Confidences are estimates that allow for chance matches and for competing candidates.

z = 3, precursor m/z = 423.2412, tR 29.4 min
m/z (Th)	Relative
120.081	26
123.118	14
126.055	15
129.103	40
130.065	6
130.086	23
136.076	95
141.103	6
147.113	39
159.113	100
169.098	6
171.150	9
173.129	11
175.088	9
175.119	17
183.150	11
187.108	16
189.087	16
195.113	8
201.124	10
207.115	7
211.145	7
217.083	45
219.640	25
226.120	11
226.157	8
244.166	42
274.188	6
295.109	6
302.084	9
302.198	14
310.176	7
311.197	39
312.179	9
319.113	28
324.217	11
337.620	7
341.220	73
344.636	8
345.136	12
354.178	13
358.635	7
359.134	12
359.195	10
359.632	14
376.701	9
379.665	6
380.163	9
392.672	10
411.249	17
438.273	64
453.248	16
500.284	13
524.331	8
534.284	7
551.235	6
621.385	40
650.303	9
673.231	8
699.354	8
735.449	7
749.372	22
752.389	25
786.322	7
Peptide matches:
1. (cam)-APQVYTIPPPK (confidence 0.75)
Precursor neutral mass: 1266.702 Da
Interpreted peaks: imm. Y (136.076) | y3 (341.220) | y4 (438.273) | y2 (244.166) | y1-H2O (129.103) | y1 (147.113) | y4(2+) (219.640) | y1-NH3 (130.086) | b4 (453.248) | b3 (354.178) | b2 (226.120) | b6-H2O (699.354) | y2-H2O (226.157)

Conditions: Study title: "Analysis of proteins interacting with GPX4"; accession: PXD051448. The sample derives from Homo sapiens. Digestion: trypsin. Instrument: LTQ Orbitrap; fragmentation: HCD.